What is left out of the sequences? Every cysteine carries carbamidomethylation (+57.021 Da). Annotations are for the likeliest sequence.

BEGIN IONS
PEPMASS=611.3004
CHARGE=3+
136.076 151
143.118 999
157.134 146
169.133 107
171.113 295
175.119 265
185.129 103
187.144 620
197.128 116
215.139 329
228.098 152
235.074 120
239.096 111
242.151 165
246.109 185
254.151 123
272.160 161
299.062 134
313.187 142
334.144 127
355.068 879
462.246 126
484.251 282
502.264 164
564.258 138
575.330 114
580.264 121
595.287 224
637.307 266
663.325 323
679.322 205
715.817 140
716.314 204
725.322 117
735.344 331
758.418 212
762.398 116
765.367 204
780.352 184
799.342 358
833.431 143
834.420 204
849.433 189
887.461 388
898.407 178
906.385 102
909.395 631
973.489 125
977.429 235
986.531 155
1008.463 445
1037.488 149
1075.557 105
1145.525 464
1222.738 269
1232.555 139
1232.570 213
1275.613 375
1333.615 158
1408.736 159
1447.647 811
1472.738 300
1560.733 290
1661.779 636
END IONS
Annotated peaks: Imm-Y 136.076, a2 143.118, b2 171.113, y1 175.119, internal IT-CO 187.144, internal IT-H2O 197.128, internal IT 215.139, b3-H2O 254.151, b3 272.160, y4-H2O 484.251, y4 502.264, y9-H2O++ 564.258, y12-NH3++ 715.817, y12-NH3++ iso1 716.314, y6 780.352, y7 909.395, y8 1008.463, y9 1145.525, y10 1232.555, y11 1333.615, y12 1447.647, y13 1560.733, y14 1661.779
Candidate: GITINTSHVEYDTPT(fo)R (0.45); or GITINTSHVEYDT(fo)PTR (0.45)
Measured neutral mass: 1830.879 Da

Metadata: This sample is of Enterobacter cloacae origin. Enzyme: trypsin. Data were collected on Q Exactive Plus. Processing: isotope clusters collapsed and converted to charge 1; other peaks left as measured.